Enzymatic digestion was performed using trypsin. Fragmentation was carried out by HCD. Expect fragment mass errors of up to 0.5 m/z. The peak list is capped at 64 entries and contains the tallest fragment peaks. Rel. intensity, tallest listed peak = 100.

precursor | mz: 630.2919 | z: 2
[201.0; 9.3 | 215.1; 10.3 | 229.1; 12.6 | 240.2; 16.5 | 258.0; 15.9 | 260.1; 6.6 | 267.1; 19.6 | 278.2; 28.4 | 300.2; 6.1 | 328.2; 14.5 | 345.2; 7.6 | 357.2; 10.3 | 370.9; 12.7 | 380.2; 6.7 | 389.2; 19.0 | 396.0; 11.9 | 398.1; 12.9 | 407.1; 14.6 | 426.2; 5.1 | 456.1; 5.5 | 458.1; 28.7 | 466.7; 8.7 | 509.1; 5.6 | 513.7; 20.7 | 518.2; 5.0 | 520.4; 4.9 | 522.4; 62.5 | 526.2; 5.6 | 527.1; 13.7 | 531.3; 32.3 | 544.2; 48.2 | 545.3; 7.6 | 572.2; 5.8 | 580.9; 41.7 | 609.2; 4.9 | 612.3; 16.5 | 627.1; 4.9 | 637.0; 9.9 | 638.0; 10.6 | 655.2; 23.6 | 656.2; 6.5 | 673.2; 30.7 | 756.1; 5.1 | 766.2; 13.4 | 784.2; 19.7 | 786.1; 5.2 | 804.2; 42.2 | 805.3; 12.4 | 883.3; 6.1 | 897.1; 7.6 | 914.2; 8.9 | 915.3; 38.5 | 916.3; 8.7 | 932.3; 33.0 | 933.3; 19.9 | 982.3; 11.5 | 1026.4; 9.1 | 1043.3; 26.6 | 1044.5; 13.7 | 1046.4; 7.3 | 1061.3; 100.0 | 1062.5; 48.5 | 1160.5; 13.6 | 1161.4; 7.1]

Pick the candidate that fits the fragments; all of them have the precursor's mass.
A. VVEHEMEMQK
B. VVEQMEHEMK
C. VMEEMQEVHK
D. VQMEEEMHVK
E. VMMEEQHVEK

B
In terms of matched b and y ions, the counts are 8 for A, 14 for B, 2 for C, 2 for D and 2 for E.

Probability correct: 0.99
Ions assigned: [(278.2, "y2"), (407.1, "y3"), (544.2, "y4"), (673.2, "y5"), (804.2, "y6"), (932.3, "y7"), (466.7, "y7 2+"), (1061.3, "y8"), (531.3, "y8 2+"), (1160.5, "y9"), (580.9, "y9 2+"), (328.2, "b3"), (456.1, "b4"), (982.3, "b8"), (260.1, "y2-H2O"), (389.2, "y3-H2O"), (526.2, "y4-H2O"), (527.1, "y4-NH3"), (655.2, "y5-H2O"), (786.1, "y6-H2O"), (915.3, "y7-NH3"), (1043.3, "y8-H2O"), (522.4, "y8-H2O 2+"), (300.2, "a3"), (545.3, "y4 isotope"), (805.3, "y6 isotope"), (916.3, "y7-NH3 isotope"), (933.3, "y7 isotope"), (1044.5, "y8-H2O isotope"), (1062.5, "y8 isotope"), (1161.4, "y9 isotope")]